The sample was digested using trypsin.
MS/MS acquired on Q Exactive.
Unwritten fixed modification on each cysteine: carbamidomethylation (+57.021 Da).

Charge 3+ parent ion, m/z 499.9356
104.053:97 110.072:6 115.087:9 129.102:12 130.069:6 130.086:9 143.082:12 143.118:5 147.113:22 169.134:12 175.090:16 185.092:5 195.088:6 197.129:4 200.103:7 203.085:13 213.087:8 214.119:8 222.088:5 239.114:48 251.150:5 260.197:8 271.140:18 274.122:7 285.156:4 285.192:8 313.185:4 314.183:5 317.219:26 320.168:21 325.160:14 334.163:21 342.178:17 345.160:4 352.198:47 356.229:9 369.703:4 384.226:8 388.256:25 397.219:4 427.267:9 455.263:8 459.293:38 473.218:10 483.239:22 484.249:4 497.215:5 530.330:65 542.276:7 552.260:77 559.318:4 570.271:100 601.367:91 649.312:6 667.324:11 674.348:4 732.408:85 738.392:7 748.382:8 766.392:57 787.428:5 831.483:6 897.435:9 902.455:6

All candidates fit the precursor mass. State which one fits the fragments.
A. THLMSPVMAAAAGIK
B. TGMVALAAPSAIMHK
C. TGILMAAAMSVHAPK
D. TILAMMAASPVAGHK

The answer is THLMSPVMAAAAGIK, option A. b and y ion matches: 17 for A, 1 for B, 1 for C and 1 for D.

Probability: 99%
Explained peaks: 570.271 [b5] | 104.053 [immonium M] | 601.367 [y7] | 732.408 [y8] | 552.260 [b5-H2O] | 530.330 [y6] | 766.392 [b7] | 239.114 [b2] | 352.198 [b3] | 459.293 [y5] | 317.219 [y3] | 388.256 [y4] | 483.239 [b4] | 147.113 [y1] | 334.163 [b6++] | 271.140 [int(AAAG)] | 175.090 [int(MA-CO)] | 325.160 [b6-H2O++] | 203.085 [int(MA)] | 129.102 [y1-H2O] | 143.082 [int(AA)] | 169.134 [int(PV-CO)] | 667.324 [b6] | 897.435 [b8] | 115.087 [int(AA-CO)] | 130.086 [y1-NH3] | 260.197 [y2] | 214.119 [int(AAA)] | 748.382 [b7-H2O] | 200.103 [int(AAG)] | 738.392 [a7] | 274.122 [int(MAA)] | 542.276 [a5] | 649.312 [b6-H2O] | 110.072 [immonium H] | 831.483 [y9] | 251.150 [int(HL)] | 185.092 [int(SP)] | 313.185 [int(AAGI)] | 345.160 [int(MAAA)] | 197.129 [int(PV)] | 285.156 [int(AAAA)]